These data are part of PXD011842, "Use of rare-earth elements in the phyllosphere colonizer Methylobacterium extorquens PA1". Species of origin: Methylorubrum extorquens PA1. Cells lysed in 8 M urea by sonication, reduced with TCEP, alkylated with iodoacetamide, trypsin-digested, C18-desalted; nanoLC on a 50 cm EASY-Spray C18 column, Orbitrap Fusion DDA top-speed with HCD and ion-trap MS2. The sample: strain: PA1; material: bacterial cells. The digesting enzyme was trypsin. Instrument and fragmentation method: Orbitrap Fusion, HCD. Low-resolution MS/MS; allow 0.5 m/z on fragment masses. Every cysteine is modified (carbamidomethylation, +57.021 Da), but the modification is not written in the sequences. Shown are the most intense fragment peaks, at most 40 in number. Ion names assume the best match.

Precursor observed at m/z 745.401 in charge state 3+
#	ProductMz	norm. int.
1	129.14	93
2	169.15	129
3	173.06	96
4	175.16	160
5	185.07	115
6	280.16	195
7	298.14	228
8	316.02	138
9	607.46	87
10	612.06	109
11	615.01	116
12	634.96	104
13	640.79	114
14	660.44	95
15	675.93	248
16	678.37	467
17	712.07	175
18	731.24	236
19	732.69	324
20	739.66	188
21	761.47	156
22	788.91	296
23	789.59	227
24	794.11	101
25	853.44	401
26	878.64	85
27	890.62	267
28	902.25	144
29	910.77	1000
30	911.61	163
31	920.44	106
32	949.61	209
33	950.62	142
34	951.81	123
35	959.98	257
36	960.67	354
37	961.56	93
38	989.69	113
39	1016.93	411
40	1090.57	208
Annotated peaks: 910.77 -> y(15)(2+); 678.37 -> y(17)(3+); 1016.93 -> y(17)(2+); 853.44 -> y(14)(2+); 732.69 -> y(12)(2+); 788.91 -> y(13)(2+); 959.98 -> y(16)(2+); 675.93 -> y(11)(2+); 298.14 -> b(3)-H2O; 739.66 -> prec-H2O(3+); 712.07 -> y(18)(3+); 175.16 -> y(1); 185.07 -> b(2)-H2O; 612.06 -> y(10)(2+); 607.46 -> y(15)(3+)
Call: TTLVDKLLQQSGTFRENQR
Confidence in the match: 99%
Chemical formula: C95H160N30O32
Bonds covered: 10 of 18
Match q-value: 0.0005
Measured neutral mass: 2233.181 Da
Order not fixed by the main ion series: Q10-Q18